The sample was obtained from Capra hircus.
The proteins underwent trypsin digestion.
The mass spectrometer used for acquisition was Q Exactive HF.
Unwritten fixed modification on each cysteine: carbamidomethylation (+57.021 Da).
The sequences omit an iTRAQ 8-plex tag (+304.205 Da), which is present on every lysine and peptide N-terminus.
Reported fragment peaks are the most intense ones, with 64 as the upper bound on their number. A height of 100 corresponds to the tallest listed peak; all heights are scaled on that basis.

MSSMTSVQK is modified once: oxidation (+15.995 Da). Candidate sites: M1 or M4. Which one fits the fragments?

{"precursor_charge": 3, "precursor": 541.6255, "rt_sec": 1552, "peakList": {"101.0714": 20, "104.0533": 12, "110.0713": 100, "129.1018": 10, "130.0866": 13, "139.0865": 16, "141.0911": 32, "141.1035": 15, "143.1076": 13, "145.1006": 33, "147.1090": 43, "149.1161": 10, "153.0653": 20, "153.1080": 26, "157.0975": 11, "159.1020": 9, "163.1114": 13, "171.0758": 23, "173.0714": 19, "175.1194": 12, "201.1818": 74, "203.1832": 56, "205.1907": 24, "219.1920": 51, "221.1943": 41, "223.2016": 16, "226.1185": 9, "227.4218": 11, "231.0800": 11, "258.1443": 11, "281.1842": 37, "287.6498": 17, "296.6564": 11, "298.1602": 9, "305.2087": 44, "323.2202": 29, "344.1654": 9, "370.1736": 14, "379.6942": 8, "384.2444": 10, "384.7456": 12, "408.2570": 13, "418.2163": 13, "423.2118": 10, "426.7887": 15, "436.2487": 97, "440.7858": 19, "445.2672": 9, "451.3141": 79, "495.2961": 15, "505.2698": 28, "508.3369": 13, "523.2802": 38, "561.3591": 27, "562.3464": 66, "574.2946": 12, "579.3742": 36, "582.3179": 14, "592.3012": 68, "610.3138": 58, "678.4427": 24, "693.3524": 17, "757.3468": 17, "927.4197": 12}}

Putting the modification on M4 matches b1 at 436.2487, b2 at 523.2802 and b3 at 610.3138; putting it on M1 does not. The site turns out to be M4: MSSM[Oxidation]TSVQK.

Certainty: confident, 99%
Assigned peaks:
ion	m/z
y1 +K	451.31
y2 +Q	579.37
y3 +V	678.44
b1 +M	436.25
b2 +S	523.28
b3 +S	610.31
b4 +M[Oxidation]	757.35
y2-H2O	561.36
y2-NH3	562.35
b2-H2O	505.27
b3-H2O	592.30
b4-CH4SO	693.35
b6-H2O	927.42
a1	408.26
a3	582.32
imm(Q)	101.07
imm(M)	104.05
tag ion	305.21